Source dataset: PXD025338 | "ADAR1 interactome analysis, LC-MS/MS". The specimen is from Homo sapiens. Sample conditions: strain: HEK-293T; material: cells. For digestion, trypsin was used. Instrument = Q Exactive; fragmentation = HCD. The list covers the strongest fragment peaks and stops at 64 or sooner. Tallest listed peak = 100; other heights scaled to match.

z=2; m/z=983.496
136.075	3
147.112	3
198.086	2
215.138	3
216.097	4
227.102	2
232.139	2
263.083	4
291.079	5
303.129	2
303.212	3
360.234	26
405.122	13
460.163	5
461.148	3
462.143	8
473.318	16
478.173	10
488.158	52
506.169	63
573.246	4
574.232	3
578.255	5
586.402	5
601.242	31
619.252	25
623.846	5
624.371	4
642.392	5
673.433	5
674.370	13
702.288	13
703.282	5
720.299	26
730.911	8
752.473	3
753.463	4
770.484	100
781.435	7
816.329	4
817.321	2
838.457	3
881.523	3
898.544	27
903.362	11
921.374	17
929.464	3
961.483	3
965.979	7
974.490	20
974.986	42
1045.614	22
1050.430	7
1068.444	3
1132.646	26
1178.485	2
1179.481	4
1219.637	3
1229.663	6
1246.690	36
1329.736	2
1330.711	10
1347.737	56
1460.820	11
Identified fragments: 770.48 (y7) | 506.17 (b4) | 1347.74 (y12) | 488.16 (b4-H2O) | 974.99 (p-NH3²⁺) | 1246.69 (y11) | 601.24 (b5-H2O) | 898.54 (y8) | 1132.65 (y10) | 360.23 (y3) | 720.30 (b6) | 619.25 (b5) | 1045.61 (y9) | 974.49 (p-H2O²⁺) | 921.37 (b8) | 473.32 (y4) | 702.29 (b6-H2O) | 674.37 (y12²⁺) | 405.12 (b3) | 903.36 (b8-H2O) | 1460.82 (y13) | 1330.71 (y12-NH3) | 478.17 (a4) | 730.91 (y13²⁺) | 781.44 (y14²⁺) | 1050.43 (b9-H2O) | 1229.66 (y11-NH3) | 586.40 (y5) | 673.43 (y6) | 623.85 (y11²⁺) | 291.08 (b2) | 816.33 (b7-H2O) | 263.08 (a2) | 753.46 (y7-NH3) | 1179.48 (b10-NH3) | 216.10 (int NT) | 752.47 (y7-H2O) | 881.52 (y8-NH3) | 215.14 (int TL) | 147.11 (y1) | 838.46 (y15²⁺) | 1068.44 (b9) | 303.21 (y2) | 303.13 (int TNS) | 1178.49 (b10-H2O) | 198.09 (int NT-H2O) | 817.32 (b7-NH3)
Ranked matches:
1. C[Pyro-carbamidomethyl]FNTLTNSFQPSLLGRK - moderate, 75%
2. anything else - very weak, 25%
Observed mass: 1964.977 Da